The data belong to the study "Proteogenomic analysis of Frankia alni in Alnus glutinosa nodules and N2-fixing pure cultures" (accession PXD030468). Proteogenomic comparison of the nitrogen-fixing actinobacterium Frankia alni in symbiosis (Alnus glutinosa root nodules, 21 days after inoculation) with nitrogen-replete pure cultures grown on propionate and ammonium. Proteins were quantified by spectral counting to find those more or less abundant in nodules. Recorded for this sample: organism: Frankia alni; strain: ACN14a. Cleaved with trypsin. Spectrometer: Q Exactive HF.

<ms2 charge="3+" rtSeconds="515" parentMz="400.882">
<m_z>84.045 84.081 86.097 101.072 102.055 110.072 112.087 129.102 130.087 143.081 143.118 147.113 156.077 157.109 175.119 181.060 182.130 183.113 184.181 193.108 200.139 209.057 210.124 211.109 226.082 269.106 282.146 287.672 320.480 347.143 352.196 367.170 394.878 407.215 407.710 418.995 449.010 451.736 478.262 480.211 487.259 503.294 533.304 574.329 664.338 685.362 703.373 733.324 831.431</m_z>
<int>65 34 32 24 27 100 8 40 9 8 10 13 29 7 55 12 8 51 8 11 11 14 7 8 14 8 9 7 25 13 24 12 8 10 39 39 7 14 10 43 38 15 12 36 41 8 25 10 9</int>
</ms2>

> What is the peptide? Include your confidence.
QVAAQEAERAK
ID confidence: high

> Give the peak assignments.
ion	m/z
imm. E-H2O	84.045
imm. K-NH3	84.081
a1	101.072
imm. E	102.055
imm. R-NH3	112.087
y1-H2O	129.102
y1-NH3	130.087
y1	147.113
a2	200.139
b2-H2O	210.124
b2-NH3	211.109
b3-NH3	282.146
y5(2+)	287.672
p-H2O(3+)	394.878
y7-H2O(2+)	407.215
y7-NH3(2+)	407.710
y8(2+)	451.736
y9(2+)	487.259
y4	503.294
y5	574.329
y6-H2O	685.362
y6	703.373
y7	831.431

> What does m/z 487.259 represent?
That peak, m/z 487.259, is y9(2+): the last 9 residues (AAQEAERAK), charge 2+.

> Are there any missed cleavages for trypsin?
1 in total, after R9.

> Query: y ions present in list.
y1, y4, y5, y6, y7, y8 and y9.